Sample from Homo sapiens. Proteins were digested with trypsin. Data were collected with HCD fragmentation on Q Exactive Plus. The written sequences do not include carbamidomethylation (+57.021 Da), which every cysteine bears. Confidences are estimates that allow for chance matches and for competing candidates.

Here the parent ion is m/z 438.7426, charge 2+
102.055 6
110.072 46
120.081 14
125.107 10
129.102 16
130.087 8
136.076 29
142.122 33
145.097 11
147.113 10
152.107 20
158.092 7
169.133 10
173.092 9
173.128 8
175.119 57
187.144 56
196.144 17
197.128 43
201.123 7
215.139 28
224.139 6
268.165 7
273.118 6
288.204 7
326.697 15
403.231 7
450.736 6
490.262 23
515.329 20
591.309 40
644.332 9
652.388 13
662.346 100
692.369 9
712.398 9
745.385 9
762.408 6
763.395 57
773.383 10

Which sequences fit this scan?
LTATSIDR
Conf.: 99%

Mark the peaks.
TA-CO internal at 145.097; y(1)-NH3 at 158.092; TA internal at 173.092; SI-CO internal at 173.128; y(1) at 175.119; a(2) at 187.144; b(2)-H2O at 197.128; SI internal at 201.123; b(2) at 215.139; b(3)-H2O at 268.165; y(2)-NH3 at 273.118; y(3) at 403.231; y(4) at 490.262; y(5) at 591.309; y(6)-H2O at 644.332; y(6) at 662.346; y(7)-H2O at 745.385; y(7) at 763.395

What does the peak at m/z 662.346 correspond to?
That's y(6) at m/z 662.346, in other words the last 6 residues (ATSIDR), charge 1+.

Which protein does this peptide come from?
Apolipoprotein L3 (APOL3, O95236), residues 255 to 262.

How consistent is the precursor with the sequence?
Calculated m/z: 438.7429; error: -0.7 ppm.